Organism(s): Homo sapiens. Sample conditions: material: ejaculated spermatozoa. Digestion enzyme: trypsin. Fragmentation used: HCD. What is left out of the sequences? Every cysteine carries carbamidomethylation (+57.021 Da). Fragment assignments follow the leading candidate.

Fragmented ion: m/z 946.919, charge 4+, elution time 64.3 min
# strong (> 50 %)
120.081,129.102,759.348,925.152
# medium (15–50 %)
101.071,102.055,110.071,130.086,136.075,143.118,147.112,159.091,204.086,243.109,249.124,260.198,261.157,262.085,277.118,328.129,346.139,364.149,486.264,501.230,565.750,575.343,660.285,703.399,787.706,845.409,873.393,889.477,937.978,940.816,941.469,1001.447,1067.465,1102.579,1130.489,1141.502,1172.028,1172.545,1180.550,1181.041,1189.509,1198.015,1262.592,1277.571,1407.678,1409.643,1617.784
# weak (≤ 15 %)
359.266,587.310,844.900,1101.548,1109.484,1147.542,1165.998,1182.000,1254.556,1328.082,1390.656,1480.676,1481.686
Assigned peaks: 147.112 [y1 +K] | 260.198 [y2 +L] | 359.266 [y3 +V] | 575.343 [y5 +SE] | 703.399 [y6 +Q] | 889.477 [y7 +W] | 1147.542 [y9 +EE] | 1262.592 [y10 +D] | 1409.643 [y11 +F] | 1480.676 [y12 +A] | 1617.784 [y13 +H] | 844.900 [y14++ +A] | 1067.465 [y18++] | 1198.015 [y20++ +NM(ox)] | 1254.556 [y21++ +I] | 1328.082 [y22++ +F] | 660.285 [b6] | 759.348 [b7 +V] | 873.393 [b8 +N] | 1001.447 [b9 +Q] | 501.230 [b9++] | 1130.489 [b10 +E] | 565.750 [b10++] | 1277.571 [b11 +F] | 1390.656 [b12 +I] | 129.102 [y1-H2O] | 130.086 [y1-NH3] | 1189.509 [y20-NH3++] | 243.109 [NQ internal] | 249.124 [EF-CO internal] | 262.085 [NM(ox) internal] | 277.118 [EF internal] | 101.071 [imm(Q)] | 102.055 [imm(E)] | 110.071 [imm(H)] | 120.081 [imm(F)] | 159.091 [imm(W)] | 845.409 [y14++ isotope] | 1481.686 [y12 isotope]
Call: KTGDEEVNQEFINM(ox)NESDAHAFDEEWQSEVLK
Confidence in the match: firm
Theoretical neutral mass: 3783.6482 Da
Cleavages seen: 20 of 31
Organism: Homo sapiens
Neutral mass: 3783.647 Da
Residues whose order the peaks leave open: K1-E6, N13-M14, N15-D18, S28-E29